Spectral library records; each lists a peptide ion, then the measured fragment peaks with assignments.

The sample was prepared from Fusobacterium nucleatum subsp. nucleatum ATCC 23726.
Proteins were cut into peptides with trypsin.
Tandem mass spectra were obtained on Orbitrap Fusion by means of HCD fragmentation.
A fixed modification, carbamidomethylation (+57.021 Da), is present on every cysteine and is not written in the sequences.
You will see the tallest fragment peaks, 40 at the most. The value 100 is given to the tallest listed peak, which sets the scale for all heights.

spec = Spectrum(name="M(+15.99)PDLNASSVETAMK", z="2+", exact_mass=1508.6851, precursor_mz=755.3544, mzs=np.array([129.102, 130.086, 136.076, 147.113, 175.119, 181.097, 187.108, 193.097, 201.124, 213.087, 221.092, 233.129, 233.165, 245.096, 278.114, 278.154, 296.125, 326.172, 336.156, 342.113, 349.191, 360.123, 391.195, 450.239, 473.207, 478.194, 579.281, 608.272, 678.350, 723.352, 765.383, 841.383, 852.415, 923.452, 1004.448, 1037.495, 1100.500, 1101.501, 1150.576, 1188.534]), intensities=np.array([81, 39, 66, 91, 34, 96, 38, 91, 41, 95, 65, 35, 34, 94, 62, 82, 89, 34, 71, 28, 65, 67, 38, 100, 33, 29, 65, 29, 29, 38, 59, 32, 96, 85, 34, 97, 62, 86, 35, 47]), label=["y1-H2O", "y1-NH3", "", "y1", "", "b2-CH4SO", "internal SV", "", "", "internal PD", "", "", "", "b2", "", "y2", "b3-CH4SO", "internal PDL", "", "b3-H2O", "y3", "b3", "", "y4", "b4", "", "y5", "", "y6", "precursor-CH4SO²⁺", "y7", "", "y8", "y9", "", "y10", "", "", "y11", ""])
Assignment confidence: 90%

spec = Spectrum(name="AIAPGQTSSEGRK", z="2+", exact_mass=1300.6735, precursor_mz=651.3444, mzs=np.array([149.132, 149.140, 149.150, 149.157, 149.166, 149.175, 149.184, 149.193, 149.201, 149.210, 157.134, 173.454, 175.119, 185.129, 244.166, 248.161, 261.127, 283.139, 334.108, 344.164, 360.236, 402.235, 424.183, 466.235, 511.219, 523.325, 523.766, 543.767, 554.256, 559.285, 586.331, 587.326, 588.300, 623.324, 663.346, 764.391, 918.424, 949.469, 1046.523, 1117.553]), intensities=np.array([8, 8, 8, 23, 36, 54, 30, 17, 9, 11, 20, 38, 11, 34, 9, 14, 10, 11, 11, 8, 11, 27, 8, 12, 10, 23, 55, 8, 23, 21, 100, 77, 98, 19, 10, 17, 8, 14, 42, 8]), label=["", "", "", "", "", "", "", "", "", "", "a2", "", "", "b2", "", "", "", "internal PGQ", "", "", "y3", "", "", "y9-H2O²⁺", "", "", "y10²⁺", "", "", "y11²⁺", "", "", "", "", "y6", "y7", "", "y9", "y10", "y11"])
Assignment confidence: 99%

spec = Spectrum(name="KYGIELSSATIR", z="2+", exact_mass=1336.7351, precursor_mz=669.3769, mzs=np.array([129.102, 130.086, 132.077, 136.076, 143.118, 147.113, 159.077, 171.113, 175.119, 201.124, 226.083, 229.119, 234.124, 234.145, 243.109, 247.145, 274.156, 278.154, 292.166, 300.131, 300.156, 369.262, 392.183, 404.252, 434.277, 537.353, 547.322, 567.315, 634.354, 640.398, 747.438, 839.443, 858.470, 876.481, 910.481, 957.503, 989.565, 1046.587, 1094.572, 1209.649]), intensities=np.array([91, 10, 14, 24, 8, 17, 9, 9, 19, 13, 13, 10, 9, 15, 16, 14, 10, 8, 9, 8, 8, 13, 8, 9, 12, 7, 9, 12, 33, 60, 39, 10, 8, 66, 14, 8, 14, 100, 8, 67]), label=["", "", "", "imm Y", "internal GI-CO", "", "internal SA", "internal GI", "y1", "internal LS", "", "", "", "", "", "", "b2-H2O", "", "b2", "", "internal GIE", "", "", "", "", "", "y5", "", "y6", "", "y7", "", "y8-H2O", "y8", "", "", "y9", "y10", "", "y11"])
Assignment confidence: 99%